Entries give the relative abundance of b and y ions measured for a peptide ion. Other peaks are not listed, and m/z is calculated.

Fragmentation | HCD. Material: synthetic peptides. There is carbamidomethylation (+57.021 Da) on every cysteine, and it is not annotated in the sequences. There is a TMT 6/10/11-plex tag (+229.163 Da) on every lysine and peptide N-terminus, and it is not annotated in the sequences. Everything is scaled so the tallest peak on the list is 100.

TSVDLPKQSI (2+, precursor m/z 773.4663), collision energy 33
* 331.218 [22] <b1>
* 401.255 [1] <y5^2>
* 418.250 [15] <b2>
* 517.318 [14] <b3>
* 600.374 [22] <b7^2>
* 632.345 [100] <b4>
* 664.403 [29] <b8^2>
* 704.450 [4] <y4>
* 707.919 [21] <b9^2>
* 745.429 [35] <b5>
* 801.503 [57] <y5>
* 842.482 [2] <b6>
* 914.587 [42] <y6>
* 1029.614 [11] <y7>
* 1128.683 [4] <y8>
* 1215.715 [8] <y9>

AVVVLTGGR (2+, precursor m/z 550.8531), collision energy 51
* 175.119 [37] <y1>
* 232.140 [5] <y2>
* 289.162 [11] <y3>
* 301.207 [75] <b1>
* 390.210 [9] <y4>
* 400.276 [100] <b2>
* 499.344 [99] <b3>
* 503.294 [8] <y5>
* 598.413 [32] <b4>
* 602.362 [5] <y6>
* 701.430 [5] <y7>
* 711.497 [2] <b5>
* 800.499 [2] <y8>

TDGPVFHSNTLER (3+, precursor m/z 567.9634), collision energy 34
* 175.119 [32] <y1>
* 417.246 [6] <y3>
* 428.717 [40] <y7^2>
* 446.245 [34] <b2>
* 492.261 [14] <b7^2>
* 502.251 [15] <y8^2>
* 503.266 [77] <b3>
* 518.293 [14] <y4>
* 551.786 [5] <y9^2>
* 600.319 [8] <b4>
* 628.823 [14] <y11^2>
* 632.336 [36] <y5>
* 643.322 [5] <b10^2>
* 699.387 [86] <b5>
* 719.368 [100] <y6>
* 764.386 [6] <b12^2>
* 846.456 [70] <b6>
* 856.427 [38] <y7>
* 1003.496 [18] <y8>

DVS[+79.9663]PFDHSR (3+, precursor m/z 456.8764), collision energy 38
* 175.119 [28] <y1>
* 200.109 [24] <y3^2>
* 257.622 [11] <y4^2>
* 262.151 [36] <y2>
* 331.156 [3] <y5^2>
* 345.197 [44] <b1>
* 379.683 [10] <y6^2>
* 399.210 [100] <y3>
* 444.266 [12] <b2>
* 514.237 [64] <y4>
* 661.305 [38] <y5>
* 758.358 [2] <y6>
* 855.385 [1] <b5>

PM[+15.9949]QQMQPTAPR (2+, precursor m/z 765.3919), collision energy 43
* 175.119 [76] <y1>
* 272.172 [81] <y2>
* 343.209 [50] <y3>
* 444.257 [12] <y4>
* 474.258 [10] <b2>
* 541.309 [100] <y5>
* 602.317 [10] <b3>
* 669.368 [22] <y6>
* 730.376 [34] <b4>
* 800.408 [28] <y7>
* 861.416 [16] <b5>
* 928.467 [31] <y8>
* 989.475 [21] <b6>
* 1056.526 [29] <y9>

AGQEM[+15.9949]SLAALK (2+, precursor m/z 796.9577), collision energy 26
* 301.207 [43] <b1>
* 358.229 [14] <b2>
* 376.276 [100] <y1>
* 486.287 [27] <b3>
* 489.360 [48] <y2>
* 560.397 [50] <y3>
* 615.330 [43] <b4>
* 631.434 [49] <y4>
* 646.858 [2] <y10^2>
* 744.518 [24] <y5>
* 762.365 [15] <b5>
* 831.550 [28] <y6>
* 849.397 [15] <b6>
* 962.481 [18] <b7>
* 978.586 [17] <y7>
* 1033.519 [24] <b8>
* 1104.556 [28] <b9>
* 1217.640 [36] <b10>
* 1235.687 [9] <y9>
* 1292.708 [20] <y10>